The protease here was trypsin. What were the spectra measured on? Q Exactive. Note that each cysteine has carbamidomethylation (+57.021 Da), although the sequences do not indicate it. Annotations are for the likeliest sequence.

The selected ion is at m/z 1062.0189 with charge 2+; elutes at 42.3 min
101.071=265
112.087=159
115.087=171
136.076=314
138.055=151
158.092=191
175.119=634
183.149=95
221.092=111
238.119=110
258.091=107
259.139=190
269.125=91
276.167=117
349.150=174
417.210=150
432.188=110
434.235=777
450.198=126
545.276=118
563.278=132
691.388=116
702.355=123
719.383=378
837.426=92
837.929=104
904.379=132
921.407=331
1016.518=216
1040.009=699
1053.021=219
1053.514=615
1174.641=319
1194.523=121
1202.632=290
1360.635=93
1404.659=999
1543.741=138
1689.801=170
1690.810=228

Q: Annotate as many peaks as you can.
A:
- 1404.659: y12
- 434.235: y4
- 175.119: y1
- 1053.514: precursor-NH3++
- 719.383: b6
- 921.407: y8
- 1174.641: a10
- 136.076: Imm-Y
- 1202.632: b10
- 101.071: Imm-Q
- 1690.810: b14 iso1
- 1053.021: precursor-H2O++
- 158.092: y1-NH3
- 259.139: y2-NH3
- 349.150: b3
- 1689.801: b14
- 112.087: Imm-R-NH3
- 417.210: y4-NH3
- 1543.741: b13-NH3
- 563.278: b5
- 904.379: y8-NH3
- 450.198: b4
- 702.355: b6-NH3
- 1194.523: y10
- 545.276: b9++
- 276.167: y2
- 691.388: a6
- 221.092: b2
- 432.188: b4-H2O
- 258.091: int(PC)
- 837.929: y14++ iso1
- 837.426: y14++

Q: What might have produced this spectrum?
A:
1. YGQTLRPICLPCTEGTTR | confident

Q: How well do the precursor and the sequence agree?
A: Using the theoretical m/z of 1062.0222, one obtains an error of -3.2 ppm.

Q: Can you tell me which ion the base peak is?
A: m/z 1404.659 represents y12, namely the last 12 residues (PICLPCTEGTTR), charge 1+.

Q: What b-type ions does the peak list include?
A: b2, b3, b4, b5, b6, b9, b10 and b14.